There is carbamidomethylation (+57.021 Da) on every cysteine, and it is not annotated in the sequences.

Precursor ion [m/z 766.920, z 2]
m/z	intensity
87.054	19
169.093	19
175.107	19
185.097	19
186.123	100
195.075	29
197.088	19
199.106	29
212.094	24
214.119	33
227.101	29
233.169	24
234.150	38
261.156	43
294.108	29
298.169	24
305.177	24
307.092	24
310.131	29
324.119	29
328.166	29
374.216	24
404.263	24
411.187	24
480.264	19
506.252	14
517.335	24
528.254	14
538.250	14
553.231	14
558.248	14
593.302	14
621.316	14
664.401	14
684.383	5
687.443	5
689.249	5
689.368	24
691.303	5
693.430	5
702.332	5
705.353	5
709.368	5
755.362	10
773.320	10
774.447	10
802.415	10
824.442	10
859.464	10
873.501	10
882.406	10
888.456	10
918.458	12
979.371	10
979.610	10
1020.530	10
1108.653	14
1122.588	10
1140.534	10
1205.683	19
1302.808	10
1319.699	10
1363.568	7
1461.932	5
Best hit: NVNPETTLFLVASK (very strong, 99%)
Chemical formula: C69H113N17O22
Share of listed intensity explained: 33%
Precursor neutral mass: 1531.825 Da
Residues whose order the peaks leave open: N1-V2, T6-L8, S13-K14
Assigned peaks: a2 = 186.123, y2 = 234.150, b2 = 214.119, b3 = 328.166, y4 = 404.263, y3 = 305.177, y5 = 517.335, a1 = 87.054, b2-NH3 = 197.088, y11 = 1205.683, y6 = 664.401, y10 = 1108.653, y9 = 979.610, y12 = 1319.699

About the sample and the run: Peptides were generated by digestion with trypsin.